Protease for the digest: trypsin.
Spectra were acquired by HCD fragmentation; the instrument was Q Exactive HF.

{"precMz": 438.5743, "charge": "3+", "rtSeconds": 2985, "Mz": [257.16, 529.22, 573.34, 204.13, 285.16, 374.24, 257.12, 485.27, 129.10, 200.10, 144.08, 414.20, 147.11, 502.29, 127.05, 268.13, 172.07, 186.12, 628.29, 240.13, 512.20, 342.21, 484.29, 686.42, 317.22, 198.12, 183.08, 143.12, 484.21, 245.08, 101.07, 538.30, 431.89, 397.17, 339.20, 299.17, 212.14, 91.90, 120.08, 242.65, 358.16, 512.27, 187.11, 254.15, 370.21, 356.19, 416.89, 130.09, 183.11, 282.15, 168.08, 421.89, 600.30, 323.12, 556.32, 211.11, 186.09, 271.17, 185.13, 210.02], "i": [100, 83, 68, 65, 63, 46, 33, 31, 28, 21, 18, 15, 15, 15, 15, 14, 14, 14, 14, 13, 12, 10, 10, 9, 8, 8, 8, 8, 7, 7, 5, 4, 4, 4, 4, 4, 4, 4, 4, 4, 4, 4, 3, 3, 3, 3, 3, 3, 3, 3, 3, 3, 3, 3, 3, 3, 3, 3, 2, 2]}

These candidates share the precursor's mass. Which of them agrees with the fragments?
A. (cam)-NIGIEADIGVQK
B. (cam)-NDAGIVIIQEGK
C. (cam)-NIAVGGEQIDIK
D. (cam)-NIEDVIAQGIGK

Result: D, (cam)-NIEDVIAQGIGK. A count of matched b and y ions gives 4 for A, 3 for B, 4 for C and 12 for D.

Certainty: probable
Peak identities:
147.11: y1
204.13: y2
317.22: y3
374.24: y4
502.29: y5
573.34: y6
686.42: y7
172.07: b1
285.16: b2
414.20: b3
529.22: b4
628.29: b5
129.10: y1-H2O
130.09: y1-NH3
186.12: y2-H2O
187.11: y2-NH3
485.27: y5-NH3
268.13: b2-NH3
397.17: b3-NH3
512.20: b4-NH3
144.08: a1
257.16: a2
600.30: a5
185.13: internal-IA
186.09: internal-QG
200.10: internal-AQ
245.08: internal-ED
257.12: internal-AQG
299.17: internal-QGI
356.19: internal-QGIG
358.16: internal-IED
370.21: internal-IAQG
101.07: immonium Q